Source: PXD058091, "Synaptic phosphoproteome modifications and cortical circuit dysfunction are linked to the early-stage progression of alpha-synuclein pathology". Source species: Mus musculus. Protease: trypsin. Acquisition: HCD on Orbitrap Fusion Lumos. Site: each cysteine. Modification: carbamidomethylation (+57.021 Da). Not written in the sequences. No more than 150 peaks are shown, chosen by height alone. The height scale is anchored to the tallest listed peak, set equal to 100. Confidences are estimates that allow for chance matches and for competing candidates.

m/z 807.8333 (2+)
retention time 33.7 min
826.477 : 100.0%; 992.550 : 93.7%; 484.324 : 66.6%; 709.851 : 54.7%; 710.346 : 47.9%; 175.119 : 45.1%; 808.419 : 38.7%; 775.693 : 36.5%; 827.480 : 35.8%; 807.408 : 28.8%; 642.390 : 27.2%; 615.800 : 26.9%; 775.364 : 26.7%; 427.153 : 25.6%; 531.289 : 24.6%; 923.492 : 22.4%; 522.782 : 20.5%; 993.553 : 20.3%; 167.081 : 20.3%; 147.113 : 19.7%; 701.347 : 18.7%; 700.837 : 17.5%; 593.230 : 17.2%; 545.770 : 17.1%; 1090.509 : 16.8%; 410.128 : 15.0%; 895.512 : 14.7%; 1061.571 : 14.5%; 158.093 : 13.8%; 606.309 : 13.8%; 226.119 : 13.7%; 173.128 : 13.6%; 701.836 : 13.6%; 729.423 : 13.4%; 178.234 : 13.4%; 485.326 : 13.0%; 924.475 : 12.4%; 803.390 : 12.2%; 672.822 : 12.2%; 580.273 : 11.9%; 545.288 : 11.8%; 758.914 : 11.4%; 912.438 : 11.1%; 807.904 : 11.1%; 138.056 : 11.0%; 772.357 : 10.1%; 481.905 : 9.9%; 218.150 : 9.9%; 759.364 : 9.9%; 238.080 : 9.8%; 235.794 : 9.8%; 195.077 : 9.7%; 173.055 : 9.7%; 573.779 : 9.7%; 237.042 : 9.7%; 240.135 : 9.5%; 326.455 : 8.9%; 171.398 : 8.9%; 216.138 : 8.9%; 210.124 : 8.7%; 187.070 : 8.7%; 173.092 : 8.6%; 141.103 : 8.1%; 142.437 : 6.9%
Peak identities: y1-NH3 = 158.093 | b2 = 173.055 | y1 = 175.119 | b5-H3PO4 = 427.153 | y4 = 484.324 | y4 M+1 = 485.326 | y10^2 = 545.770 | y11-H3PO4^2 = 580.273 | y12-H3PO4^2 = 615.800 | y6 = 642.390 | y13-H3PO4^2 = 672.822 | y7 = 729.423 | y8 = 826.477 | y8 M+1 = 827.480 | y10-H3PO4 = 992.550 | y10-H3PO4 M+1 = 993.553
Leading candidate: GDNAS(ph)PS(ph)PSGTPLVR (confidence 99%)
Modified residues: phosphorylation on S5 and phosphorylation on S7 | Elemental formula: C60H101N19O29P2 | Precursor mass error: +2.0 ppm